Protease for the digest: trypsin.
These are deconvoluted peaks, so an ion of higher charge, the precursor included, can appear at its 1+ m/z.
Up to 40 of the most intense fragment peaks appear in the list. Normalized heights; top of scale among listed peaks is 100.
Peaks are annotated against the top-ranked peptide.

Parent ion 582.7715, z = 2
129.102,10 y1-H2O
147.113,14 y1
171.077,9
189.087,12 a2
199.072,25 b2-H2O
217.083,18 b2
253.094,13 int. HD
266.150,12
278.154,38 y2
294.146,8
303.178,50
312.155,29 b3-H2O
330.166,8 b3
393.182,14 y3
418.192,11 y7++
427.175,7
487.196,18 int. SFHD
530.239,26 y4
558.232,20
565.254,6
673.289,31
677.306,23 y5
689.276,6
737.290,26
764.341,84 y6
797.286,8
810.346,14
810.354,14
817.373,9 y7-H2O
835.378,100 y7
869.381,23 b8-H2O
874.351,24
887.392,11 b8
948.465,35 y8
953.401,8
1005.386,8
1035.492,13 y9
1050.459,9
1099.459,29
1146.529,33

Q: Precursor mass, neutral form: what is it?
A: It comes to 1163.528 Da, via (m/z − 1.00728) × 2.

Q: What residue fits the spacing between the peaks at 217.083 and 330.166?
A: Subtraction gives 113.083, which matches the residue mass of leucine or isoleucine (L/I) (113.084).

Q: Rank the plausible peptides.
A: ESLASFHDMK
ID confidence: 0.99

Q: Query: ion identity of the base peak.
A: m/z: 835.378 | Ion: y7 | Description: the last 7 residues (ASFHDMK), charge 1+

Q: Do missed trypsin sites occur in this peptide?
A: No site was missed.

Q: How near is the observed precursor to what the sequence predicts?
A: The error is +0.3 ppm relative to the theoretical m/z of 582.7713.

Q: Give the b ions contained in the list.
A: b2, b3 and b8.